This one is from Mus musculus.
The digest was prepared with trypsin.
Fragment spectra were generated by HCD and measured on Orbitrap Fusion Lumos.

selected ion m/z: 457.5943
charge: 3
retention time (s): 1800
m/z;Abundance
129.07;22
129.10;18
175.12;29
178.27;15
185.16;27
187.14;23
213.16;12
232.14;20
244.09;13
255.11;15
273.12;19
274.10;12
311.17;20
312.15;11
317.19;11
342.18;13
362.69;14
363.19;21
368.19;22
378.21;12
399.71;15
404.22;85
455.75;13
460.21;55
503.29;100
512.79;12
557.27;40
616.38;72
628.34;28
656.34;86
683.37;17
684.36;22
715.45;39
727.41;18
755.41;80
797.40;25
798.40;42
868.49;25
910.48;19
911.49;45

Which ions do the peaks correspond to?
175.12: y1 | 185.16: internal VI-CO | 213.16: internal VI | 312.15: internal DPV | 317.19: y3 | 378.21: b7++ | 404.22: y4 | 460.21: b4 | 503.29: y5 | 557.27: b5 | 616.38: y6 | 628.34: a6 | 656.34: b6 | 715.45: y7 | 727.41: a7 | 755.41: b7 | 868.49: b8

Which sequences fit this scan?
TRSDPVVIVSAAR
Conf.: 99%

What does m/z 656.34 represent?
The ion b6 gives the peak at m/z 656.34; it corresponds to the first 6 residues (TRSDPV), charge 1+.

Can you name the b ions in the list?
b4, b5, b6, b7 and b8.

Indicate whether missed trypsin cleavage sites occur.
1 left uncut: after R2.

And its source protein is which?
Acetyl-Coenzyme A acetyltransferase 3 (Acat3, Q80X81), residues 3 to 15.